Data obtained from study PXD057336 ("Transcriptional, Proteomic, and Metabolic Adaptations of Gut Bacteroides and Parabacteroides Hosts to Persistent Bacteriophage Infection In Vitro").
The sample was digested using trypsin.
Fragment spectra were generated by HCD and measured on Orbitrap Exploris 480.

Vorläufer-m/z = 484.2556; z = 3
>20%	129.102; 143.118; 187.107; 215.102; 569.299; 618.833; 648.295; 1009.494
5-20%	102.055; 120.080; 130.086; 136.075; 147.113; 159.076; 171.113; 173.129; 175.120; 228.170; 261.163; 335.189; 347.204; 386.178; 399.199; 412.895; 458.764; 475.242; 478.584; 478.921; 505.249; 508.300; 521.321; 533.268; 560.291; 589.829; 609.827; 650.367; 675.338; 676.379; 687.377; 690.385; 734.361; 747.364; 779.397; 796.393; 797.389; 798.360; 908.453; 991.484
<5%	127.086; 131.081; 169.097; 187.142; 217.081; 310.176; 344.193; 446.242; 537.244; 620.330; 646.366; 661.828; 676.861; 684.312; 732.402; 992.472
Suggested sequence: DVVKTEEEFRAK, probability 99%
Mods: none; Elemental formula: C63H103N17O22; Theoretical neutral mass: 1449.7464 Da; Cleavages seen: 8 of 11; Measured neutral mass: 1449.745 Da; Order taken from the database: D1-V2, F9-A11
Interpreted peaks: [(147.11, "y1"), (521.32, "y4"), (261.16, "y4²⁺"), (650.37, "y5"), (779.40, "y6"), (908.45, "y7"), (1009.49, "y8"), (505.25, "y8²⁺"), (569.30, "y9²⁺"), (618.83, "y10²⁺"), (215.10, "b2"), (129.10, "y1-H2O"), (130.09, "y1-NH3"), (991.48, "y8-H2O"), (992.47, "y8-NH3"), (560.29, "y9-H2O²⁺"), (609.83, "y10-H2O²⁺"), (187.11, "a2"), (478.58, "p-NH3³⁺"), (228.17, "int VK"), (102.06, "E immonium"), (120.08, "F immonium"), (478.92, "p-NH3³⁺ iso1")]